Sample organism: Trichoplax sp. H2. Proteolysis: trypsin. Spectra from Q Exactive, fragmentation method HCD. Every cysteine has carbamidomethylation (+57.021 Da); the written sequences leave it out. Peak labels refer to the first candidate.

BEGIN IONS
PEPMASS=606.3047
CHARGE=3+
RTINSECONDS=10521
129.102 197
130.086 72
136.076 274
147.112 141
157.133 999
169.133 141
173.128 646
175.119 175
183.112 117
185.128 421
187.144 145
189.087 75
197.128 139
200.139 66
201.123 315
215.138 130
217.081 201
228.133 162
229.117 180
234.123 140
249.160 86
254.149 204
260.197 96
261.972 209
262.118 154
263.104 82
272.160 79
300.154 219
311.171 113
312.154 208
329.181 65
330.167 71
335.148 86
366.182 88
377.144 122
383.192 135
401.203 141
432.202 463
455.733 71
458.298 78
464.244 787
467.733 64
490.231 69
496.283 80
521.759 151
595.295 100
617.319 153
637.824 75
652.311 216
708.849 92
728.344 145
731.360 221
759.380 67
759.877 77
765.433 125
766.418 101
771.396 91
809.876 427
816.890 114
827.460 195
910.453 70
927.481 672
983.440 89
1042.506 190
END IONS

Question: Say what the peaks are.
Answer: 175.119 (y1+), 335.148 (y2+), 432.202 (y3+), 617.319 (y5+), 731.360 (y6+), 366.182 (y6++), 927.481 (y8+), 464.244 (y8++), 1042.506 (y9+), 521.759 (y9++), 595.295 (y10++), 652.311 (y11++), 708.849 (y12++), 759.380 (y13++), 816.890 (y14++), 185.128 (b2+), 300.154 (b3+), 401.203 (b4+), 910.453 (y8-NH3+), 455.733 (y8-NH3++), 383.192 (b4-H2O+), 157.133 (a2+), 272.160 (a3+), 169.133 (int PV-CO), 187.144 (int TL-CO), 189.087 (int DT-CO), 197.128 (int PV), 200.139 (int LN-CO), 201.123 (int LD-CO), 215.138 (int TL), 217.081 (int DT), 228.133 (int LN), 229.117 (int LD), 234.123 (int NF-CO), 262.118 (int NF), 263.104 (int FD), 311.171 (int PVN), 312.154 (int DPV), 329.181 (int TLN), 330.167 (int LDT), 377.144 (int NFD), 490.231 (int LNFD), 496.283 (int PVNGK), 759.877 (y13++ isotope)

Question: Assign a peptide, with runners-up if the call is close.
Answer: ALDTLNFDPVNGKPCR
Conf.: high

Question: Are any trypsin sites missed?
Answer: The peptide contains none.

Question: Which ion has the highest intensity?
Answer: At m/z 157.133 the ion is a2+, which denotes the first 2 residues (AL), charge 1+, minus CO.